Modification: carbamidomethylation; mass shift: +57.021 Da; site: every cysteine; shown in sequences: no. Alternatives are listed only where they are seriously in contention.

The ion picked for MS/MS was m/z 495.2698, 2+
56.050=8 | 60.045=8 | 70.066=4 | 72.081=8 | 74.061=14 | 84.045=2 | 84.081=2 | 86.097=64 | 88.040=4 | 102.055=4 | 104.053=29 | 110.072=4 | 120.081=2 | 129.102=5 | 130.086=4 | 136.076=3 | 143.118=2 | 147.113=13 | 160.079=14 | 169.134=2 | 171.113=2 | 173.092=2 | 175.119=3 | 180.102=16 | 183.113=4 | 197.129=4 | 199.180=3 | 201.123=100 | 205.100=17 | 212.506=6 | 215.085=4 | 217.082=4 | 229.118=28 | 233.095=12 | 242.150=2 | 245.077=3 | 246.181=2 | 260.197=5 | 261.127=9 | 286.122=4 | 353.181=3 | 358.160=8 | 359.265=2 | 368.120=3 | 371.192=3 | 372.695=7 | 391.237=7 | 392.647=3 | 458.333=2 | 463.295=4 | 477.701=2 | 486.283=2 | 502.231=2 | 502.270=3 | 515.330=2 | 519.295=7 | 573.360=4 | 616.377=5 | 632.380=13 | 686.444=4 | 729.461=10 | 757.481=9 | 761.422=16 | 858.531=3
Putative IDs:
1) DLEIQMLK (prob. 0.99)
Modifications: none
Molecular formula: C43H76N10O14S
Theoretical neutral mass: 988.5263 Da
Explained intensity: 59%
Bond coverage: 6 of 7
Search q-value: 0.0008
Precursor neutral mass: 988.525 Da
What each peak is: 201.12 (a2) | 86.10 (Imm-L/I) | 104.05 (Imm-M) | 229.12 (b2) | 761.42 (y6) | 147.11 (y1) | 632.38 (y5) | 358.16 (b3) | 519.30 (y4) | 391.24 (y3) | 260.20 (y2) | 129.10 (y1-H2O) | 102.06 (Imm-E) | 88.04 (a1) | 130.09 (y1-NH3) | 353.18 (internal EIQ-H2O) | 371.19 (internal EIQ) | 502.27 (y4-NH3) | 84.05 (Imm-E-H2O) | 84.08 (Imm-K-NH3) | 502.23 (internal EIQM) | 242.15 (internal IQ)

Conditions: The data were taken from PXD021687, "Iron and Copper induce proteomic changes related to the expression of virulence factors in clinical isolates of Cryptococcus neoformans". The sample was taken from Cryptococcus neoformans VNI. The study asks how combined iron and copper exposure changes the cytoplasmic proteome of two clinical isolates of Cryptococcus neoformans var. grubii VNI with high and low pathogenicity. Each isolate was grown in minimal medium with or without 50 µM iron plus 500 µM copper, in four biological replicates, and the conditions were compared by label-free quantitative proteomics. The protease used was trypsin. Data were collected on Q Exactive HF.